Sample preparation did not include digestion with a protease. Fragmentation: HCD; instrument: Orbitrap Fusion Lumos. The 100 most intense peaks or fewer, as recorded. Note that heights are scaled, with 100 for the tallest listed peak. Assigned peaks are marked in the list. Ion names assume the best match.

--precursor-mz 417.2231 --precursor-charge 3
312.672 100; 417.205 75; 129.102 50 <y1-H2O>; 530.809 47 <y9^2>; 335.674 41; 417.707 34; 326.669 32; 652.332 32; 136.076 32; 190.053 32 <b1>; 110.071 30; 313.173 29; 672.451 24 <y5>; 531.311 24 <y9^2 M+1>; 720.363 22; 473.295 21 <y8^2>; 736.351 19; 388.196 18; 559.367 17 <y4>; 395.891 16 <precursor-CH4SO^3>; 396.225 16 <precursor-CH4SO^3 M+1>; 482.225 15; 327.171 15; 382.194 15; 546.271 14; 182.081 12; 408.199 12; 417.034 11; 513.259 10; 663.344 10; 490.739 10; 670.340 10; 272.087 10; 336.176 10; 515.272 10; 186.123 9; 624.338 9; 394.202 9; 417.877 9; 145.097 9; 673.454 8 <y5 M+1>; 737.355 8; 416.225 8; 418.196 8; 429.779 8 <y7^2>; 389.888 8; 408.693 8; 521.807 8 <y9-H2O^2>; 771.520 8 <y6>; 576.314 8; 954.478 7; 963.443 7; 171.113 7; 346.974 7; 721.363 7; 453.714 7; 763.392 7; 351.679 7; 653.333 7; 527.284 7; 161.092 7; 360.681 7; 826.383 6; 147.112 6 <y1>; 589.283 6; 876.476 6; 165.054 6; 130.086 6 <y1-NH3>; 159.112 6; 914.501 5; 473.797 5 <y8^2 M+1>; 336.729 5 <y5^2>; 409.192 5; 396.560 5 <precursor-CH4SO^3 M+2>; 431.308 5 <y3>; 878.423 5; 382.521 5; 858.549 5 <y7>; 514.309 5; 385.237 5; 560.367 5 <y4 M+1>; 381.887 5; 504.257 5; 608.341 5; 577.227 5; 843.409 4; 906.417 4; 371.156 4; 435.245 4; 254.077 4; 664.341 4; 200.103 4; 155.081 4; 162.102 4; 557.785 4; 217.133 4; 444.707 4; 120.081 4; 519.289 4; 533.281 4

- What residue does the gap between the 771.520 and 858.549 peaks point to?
  A gap of 87.029 fits serine (S), residue mass 87.032.

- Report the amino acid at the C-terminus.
  The residue is lysine (K).

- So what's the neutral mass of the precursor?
  1248.647 Da, found by subtracting 1.00728 from the m/z and multiplying the difference by 3.

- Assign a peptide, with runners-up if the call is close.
  (+42.01)-M(+15.99)DSSVIQRKK, near certain, 99%